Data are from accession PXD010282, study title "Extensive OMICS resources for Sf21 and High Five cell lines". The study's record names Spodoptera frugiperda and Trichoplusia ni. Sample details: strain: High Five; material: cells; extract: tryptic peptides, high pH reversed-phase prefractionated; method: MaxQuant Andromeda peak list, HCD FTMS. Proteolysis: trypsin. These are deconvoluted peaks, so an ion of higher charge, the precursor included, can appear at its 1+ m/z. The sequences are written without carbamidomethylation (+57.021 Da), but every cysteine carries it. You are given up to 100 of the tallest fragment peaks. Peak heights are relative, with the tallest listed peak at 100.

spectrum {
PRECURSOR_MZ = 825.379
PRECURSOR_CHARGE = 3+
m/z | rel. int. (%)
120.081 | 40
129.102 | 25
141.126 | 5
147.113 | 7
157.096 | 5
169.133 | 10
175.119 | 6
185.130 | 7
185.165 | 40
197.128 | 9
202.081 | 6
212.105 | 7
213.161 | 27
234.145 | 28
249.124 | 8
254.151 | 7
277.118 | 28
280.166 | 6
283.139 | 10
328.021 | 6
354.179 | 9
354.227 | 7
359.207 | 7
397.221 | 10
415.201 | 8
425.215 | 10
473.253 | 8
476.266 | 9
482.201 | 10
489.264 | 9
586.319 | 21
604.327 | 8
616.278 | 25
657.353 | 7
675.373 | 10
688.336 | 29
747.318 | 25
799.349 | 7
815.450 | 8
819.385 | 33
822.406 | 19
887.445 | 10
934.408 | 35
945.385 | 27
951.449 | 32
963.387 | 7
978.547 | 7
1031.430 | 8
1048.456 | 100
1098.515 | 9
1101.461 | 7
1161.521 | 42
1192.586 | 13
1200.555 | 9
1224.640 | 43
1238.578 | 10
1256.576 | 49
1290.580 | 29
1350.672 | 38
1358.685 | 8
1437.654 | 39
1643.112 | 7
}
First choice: GVPVM(ox)ASNMDTVGTFEM(ox)AQELSK
Est. probability: 50%
Close rivals: GVPVMASNM(ox)DTVGTFEM(ox)AQELSK [45%]
The peaks do not settle the modification site.
Protein's organism: Trichoplusia ni
Labelled peaks, assuming the first:
y11: 1256.58
Imm-F: 120.08
y8-NH3: 934.41
precursor-H2O(3+): 819.39
y8: 951.45
y2: 234.15
a2: 129.10
int PVM(ox)ASN: 616.28
y5-H2O: 586.32
y7: 822.41
y11-CH4SO: 1192.59
y11-H2O: 1238.58
y8-CH4SO: 887.45
y6: 675.37
y9: 1098.52
y4: 476.27
b12-H2O: 1200.56
y5: 604.33
int PVM(ox)A: 415.20
y1: 147.11
y6-H2O: 657.35
b11-H2O: 1101.46
b3: 254.15
b2: 157.10